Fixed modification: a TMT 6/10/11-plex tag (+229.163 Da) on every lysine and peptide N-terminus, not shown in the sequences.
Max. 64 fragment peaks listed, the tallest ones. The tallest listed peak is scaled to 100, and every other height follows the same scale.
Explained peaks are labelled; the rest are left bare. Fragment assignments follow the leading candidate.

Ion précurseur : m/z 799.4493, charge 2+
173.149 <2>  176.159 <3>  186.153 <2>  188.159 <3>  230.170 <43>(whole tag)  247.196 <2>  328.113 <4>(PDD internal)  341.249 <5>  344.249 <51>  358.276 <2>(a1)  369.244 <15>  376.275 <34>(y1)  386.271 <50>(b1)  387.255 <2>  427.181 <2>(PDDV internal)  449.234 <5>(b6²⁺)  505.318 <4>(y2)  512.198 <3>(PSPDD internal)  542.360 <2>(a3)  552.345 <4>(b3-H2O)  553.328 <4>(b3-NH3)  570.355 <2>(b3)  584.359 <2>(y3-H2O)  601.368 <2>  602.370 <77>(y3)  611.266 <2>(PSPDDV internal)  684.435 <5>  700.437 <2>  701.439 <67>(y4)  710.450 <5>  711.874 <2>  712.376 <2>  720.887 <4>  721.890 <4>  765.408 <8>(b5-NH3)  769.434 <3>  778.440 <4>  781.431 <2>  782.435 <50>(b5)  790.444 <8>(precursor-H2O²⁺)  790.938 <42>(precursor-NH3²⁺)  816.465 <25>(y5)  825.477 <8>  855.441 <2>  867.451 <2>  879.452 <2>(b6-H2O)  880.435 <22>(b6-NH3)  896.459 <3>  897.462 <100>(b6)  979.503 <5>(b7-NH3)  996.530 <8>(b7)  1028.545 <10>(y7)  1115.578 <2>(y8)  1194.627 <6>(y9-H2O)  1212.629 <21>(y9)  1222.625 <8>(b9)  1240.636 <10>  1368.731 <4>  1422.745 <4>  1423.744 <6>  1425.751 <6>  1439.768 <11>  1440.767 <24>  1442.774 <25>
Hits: {"RPSPDDVPEK": "confident, 99%"}
PTMs: only the fixed ones | Chemical formula: C64[13C]8H118N16[15N]2O22 | Monoisotopic mass: 1596.8877 Da | Precursor error: -2.3 ppm | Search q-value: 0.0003 | Protein: Arylalkylamine N-acetyltransferase 1 (speck, Q94521) | Neutral mass: 1596.884 Da | Order taken from the database: P4-D5

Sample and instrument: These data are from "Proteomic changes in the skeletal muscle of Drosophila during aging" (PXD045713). The sample is from Drosophila melanogaster. Sample details: run type: fraction series; strain: w1118; material: thorax (skeletal muscle), male; mixed conditions: age 1 week and 8 weeks; fraction: 4. For digestion, trypsin was used. MS/MS on Orbitrap Fusion, fragmentation by HCD.